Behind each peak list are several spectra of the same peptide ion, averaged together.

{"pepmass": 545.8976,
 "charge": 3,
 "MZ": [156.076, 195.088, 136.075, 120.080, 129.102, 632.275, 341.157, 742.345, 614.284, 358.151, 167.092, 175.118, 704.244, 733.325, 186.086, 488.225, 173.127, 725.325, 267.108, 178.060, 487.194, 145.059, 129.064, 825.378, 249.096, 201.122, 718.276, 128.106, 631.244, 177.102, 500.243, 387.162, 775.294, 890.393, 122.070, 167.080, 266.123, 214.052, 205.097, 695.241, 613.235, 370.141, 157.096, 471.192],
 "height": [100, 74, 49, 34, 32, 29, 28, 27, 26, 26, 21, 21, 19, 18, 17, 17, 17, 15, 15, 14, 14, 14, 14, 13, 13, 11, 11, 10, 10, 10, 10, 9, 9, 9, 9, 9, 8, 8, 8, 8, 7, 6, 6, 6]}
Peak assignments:
156.076 → y1 +H
341.157 → y3 +GQ
488.225 → y4 +F
632.275 → y6 +SG
733.325 → y7 +T
195.088 → b2 +GH
358.151 → b3 +Y
487.194 → b4 +E
631.244 → b6 +SG
718.276 → b7 +S
775.294 → b8 +G
266.123 → y2-H2O
267.108 → y2-NH3
471.192 → y4-NH3
613.235 → b6-H2O
167.092 → a2
145.059 → int. SG
177.102 → int. GF-CO
186.086 → int. GQ
205.097 → int. GF
120.080 → imm(F)
136.075 → imm(Y)
Ranked matches:
1. GHYESGSGQTSGFGQH 0.99
Chemical formula: C68H94N22O26; Bonds covered: 11 of 15; From protein: Hornerin (HRNR, Q86YZ3); Position in protein: 336-351; Organism: Homo sapiens; Order not shown by the fragments: G1-H2, S5-G6, S11-G12, G14-Q15

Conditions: The sample comes from Homo sapiens. Fragmentation | HCD.